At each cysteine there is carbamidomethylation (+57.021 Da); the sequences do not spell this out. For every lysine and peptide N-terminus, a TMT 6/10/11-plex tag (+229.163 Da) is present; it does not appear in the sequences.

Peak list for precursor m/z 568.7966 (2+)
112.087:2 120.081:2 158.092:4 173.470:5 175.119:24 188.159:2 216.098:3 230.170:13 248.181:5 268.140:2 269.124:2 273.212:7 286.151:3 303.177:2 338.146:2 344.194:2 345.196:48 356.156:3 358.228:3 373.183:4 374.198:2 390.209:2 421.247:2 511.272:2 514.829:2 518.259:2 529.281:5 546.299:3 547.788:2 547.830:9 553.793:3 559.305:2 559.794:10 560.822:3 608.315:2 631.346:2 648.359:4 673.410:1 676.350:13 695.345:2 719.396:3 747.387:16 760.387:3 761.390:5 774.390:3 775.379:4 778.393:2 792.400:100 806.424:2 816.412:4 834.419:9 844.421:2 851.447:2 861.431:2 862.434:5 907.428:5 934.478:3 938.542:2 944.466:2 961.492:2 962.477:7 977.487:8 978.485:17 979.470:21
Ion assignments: 175.119 is y(1) +R | 303.177 is y(2) +Q | 390.209 is y(3) +S | 608.315 is y(5) +FA | 695.345 is y(6) +S | 792.400 is y(7) +P | 345.196 is b(1) +D | 529.281 is b(3) +PS | 676.350 is b(4) +F | 747.387 is b(5) +A | 834.419 is b(6) +S | 962.477 is b(7) +Q | 158.092 is y(1)-NH3 | 286.151 is y(2)-NH3 | 373.183 is y(3)-NH3 | 774.390 is y(7)-H2O | 775.379 is y(7)-NH3 | 511.272 is b(3)-H2O | 816.412 is b(6)-H2O | 944.466 is b(7)-H2O | 648.359 is a(4) | 719.396 is a(5) | 806.424 is a(6) | 934.478 is a(7) | 559.794 is parent-H2O^2 | 216.098 is SQ internal | 112.087 is immonium R-NH3 | 120.081 is immonium F | 230.170 is intact tag
Putative peptide: DPSFASQR
Conf.: 99%
Other contenders: none in contention
Chemical formula: C46[13C]4H78N13[15N]O16 | Intensity explained: 68% | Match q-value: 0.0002 | Protein: Vesicular-fusion protein sec17-like protein (CTHT_0008760, G0S051) | Location: 228-235 | Protein's organism: Chaetomium thermophilum | Measured neutral mass: 1135.579 Da

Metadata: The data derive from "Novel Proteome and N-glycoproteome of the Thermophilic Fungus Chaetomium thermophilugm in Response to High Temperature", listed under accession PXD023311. The sample was sourced from Thermochaetoides thermophila. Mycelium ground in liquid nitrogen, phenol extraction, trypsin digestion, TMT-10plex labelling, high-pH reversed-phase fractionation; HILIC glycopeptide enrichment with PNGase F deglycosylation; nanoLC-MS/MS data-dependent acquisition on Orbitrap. Sample details: strain: CGMCC 3.17990; material: mycelium; medium: CCM medium; time: 3 days growth; temperature: 30, 50 and 55 °C mixed in one TMT set; fraction: 15. The digesting enzyme was trypsin. Tandem mass spectra were obtained on Q Exactive Plus by means of HCD fragmentation.